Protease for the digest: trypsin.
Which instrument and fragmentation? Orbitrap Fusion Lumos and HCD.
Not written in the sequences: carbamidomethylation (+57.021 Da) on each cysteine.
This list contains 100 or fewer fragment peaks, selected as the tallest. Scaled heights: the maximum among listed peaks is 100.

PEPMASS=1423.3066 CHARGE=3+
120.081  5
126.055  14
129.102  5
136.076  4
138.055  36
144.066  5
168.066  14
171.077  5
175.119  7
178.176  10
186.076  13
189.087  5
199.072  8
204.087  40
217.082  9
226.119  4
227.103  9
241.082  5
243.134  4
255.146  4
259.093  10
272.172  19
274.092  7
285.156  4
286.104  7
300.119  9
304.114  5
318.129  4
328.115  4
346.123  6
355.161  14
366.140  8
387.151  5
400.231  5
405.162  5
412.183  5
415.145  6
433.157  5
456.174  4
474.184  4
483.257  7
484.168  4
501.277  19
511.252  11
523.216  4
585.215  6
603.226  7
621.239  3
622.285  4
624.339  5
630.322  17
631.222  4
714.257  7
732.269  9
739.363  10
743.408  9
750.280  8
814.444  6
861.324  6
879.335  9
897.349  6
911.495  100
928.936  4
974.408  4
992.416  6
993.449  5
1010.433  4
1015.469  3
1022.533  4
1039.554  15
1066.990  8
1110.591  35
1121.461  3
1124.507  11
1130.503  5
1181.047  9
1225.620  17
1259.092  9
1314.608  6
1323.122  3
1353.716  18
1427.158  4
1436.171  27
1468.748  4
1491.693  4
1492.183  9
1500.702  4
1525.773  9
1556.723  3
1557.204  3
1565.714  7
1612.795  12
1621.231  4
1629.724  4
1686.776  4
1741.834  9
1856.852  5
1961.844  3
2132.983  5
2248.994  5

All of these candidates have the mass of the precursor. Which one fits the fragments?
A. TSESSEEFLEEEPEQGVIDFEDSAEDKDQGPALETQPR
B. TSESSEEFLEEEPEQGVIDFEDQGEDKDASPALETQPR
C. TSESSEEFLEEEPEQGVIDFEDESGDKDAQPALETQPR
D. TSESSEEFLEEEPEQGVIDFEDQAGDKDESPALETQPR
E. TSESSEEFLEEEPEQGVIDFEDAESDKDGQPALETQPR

TSESSEEFLEEEPEQGVIDFEDESGDKDAQPALETQPR, listed as C. Matched b and y ions: 28 for A, 28 for B, 35 for C, 28 for D and 29 for E.

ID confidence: confident
Identified fragments: 120.081 = immonium F, 171.077 = b2-H2O, 175.119 = y1, 189.087 = b2, 199.072 = int SE-H2O, 217.082 = int SE, 226.119 = int QP, 227.103 = int EP, 241.082 = int EE-H2O, 243.134 = int LE, 255.146 = y2-NH3, 259.093 = int EE, 272.172 = y2, 285.156 = int QGV, 286.104 = int SES-H2O, 300.119 = b3-H2O, 304.114 = int SES, 318.129 = b3, 328.115 = int SEE-H2O, 346.123 = int SEE, 355.161 = int PEQ, 387.151 = b4-H2O, 400.231 = y3, 405.162 = b4, 412.183 = int PEQG, 433.157 = int ESSE, 474.184 = b5-H2O, 501.277 = y4, 511.252 = int PEQGV, 603.226 = b6-H2O, 621.239 = b6, 624.339 = int PEQGVI, 630.322 = y5, 732.269 = b7-H2O, 743.408 = y6, 750.280 = b7, 814.444 = y7, 879.335 = b8-H2O, 897.349 = b8, 911.495 = y8, 928.936 = y17++, 992.416 = b9-H2O, 993.449 = y18++, 1010.433 = b9, 1022.533 = y9-NH3, 1039.554 = y9, 1066.990 = y19++, 1110.591 = y10, 1121.461 = b10-H2O, 1124.507 = y20++, 1181.047 = y21++, 1225.620 = y11, 1259.092 = y23++, 1314.608 = y24-NH3++, 1323.122 = y24++, 1353.716 = y12, 1427.158 = y26-H2O++, 1436.171 = y26++, 1468.748 = y13, 1491.693 = y27-H2O++, 1492.183 = y27-NH3++, 1500.702 = y27++, 1525.773 = y14, 1612.795 = y15, 1621.231 = y29-NH3++, 1629.724 = y29++, 1741.834 = y16, 1856.852 = y17, 2132.983 = y19